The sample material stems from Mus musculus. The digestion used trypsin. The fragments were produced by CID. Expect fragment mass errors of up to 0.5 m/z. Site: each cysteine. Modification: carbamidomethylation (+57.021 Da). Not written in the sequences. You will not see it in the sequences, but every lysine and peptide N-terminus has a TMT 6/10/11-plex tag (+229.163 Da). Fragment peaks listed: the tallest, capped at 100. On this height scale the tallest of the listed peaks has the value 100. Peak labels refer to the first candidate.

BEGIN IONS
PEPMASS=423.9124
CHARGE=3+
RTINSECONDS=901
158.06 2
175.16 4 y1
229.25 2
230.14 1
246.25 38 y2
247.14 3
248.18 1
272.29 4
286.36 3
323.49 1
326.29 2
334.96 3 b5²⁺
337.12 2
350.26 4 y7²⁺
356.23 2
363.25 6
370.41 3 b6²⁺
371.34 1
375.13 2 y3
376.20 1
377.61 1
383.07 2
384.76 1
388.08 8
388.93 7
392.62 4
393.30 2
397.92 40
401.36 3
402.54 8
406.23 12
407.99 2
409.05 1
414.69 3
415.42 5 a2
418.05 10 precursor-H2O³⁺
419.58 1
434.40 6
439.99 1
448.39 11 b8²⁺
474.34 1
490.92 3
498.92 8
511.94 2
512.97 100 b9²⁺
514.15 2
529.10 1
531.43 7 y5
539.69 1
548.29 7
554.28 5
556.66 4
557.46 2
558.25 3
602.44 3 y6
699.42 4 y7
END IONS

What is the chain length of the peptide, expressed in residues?
Number of residues: 11.

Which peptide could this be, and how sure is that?
RGGAPAGVEAR, probability 0.99

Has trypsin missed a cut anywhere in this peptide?
1 altogether: after R1.

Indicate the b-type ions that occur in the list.
b5, b6, b8 and b9.

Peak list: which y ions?
y1, y2, y3, y5, y6 and y7.